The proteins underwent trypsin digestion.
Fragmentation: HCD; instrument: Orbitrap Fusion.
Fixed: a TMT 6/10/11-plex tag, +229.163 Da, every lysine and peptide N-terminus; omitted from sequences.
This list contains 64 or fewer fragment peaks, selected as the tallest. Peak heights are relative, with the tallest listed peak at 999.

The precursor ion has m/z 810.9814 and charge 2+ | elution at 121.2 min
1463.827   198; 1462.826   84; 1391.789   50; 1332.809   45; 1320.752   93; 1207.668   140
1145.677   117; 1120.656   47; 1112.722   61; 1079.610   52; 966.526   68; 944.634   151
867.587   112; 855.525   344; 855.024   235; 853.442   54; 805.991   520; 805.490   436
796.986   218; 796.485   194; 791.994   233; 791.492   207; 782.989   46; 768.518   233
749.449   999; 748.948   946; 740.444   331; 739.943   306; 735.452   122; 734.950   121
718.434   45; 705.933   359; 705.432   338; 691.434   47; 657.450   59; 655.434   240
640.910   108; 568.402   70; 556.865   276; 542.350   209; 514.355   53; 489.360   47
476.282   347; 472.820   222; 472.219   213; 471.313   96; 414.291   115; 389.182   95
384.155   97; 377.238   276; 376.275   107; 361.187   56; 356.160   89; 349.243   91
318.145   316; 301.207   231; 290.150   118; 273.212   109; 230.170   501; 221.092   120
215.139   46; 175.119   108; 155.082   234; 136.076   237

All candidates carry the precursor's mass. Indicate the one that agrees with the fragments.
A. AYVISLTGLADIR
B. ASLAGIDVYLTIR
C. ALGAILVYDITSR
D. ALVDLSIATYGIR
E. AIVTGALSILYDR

Candidate C: ALGAILVYDITSR.

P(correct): 99%
Labelled peaks: 136.076: imm. Y, 175.119: y1, 230.170: cleaved tag, 273.212: a1, 301.207: b1, 414.291: b2, 471.313: b3, 476.282: y4, 514.355: a4, 542.350: b4, 655.434: b5, 768.518: b6, 853.442: y7, 867.587: b7, 966.526: y8, 1079.610: y9, 1145.677: b9, 1207.668: y11, 1320.752: y12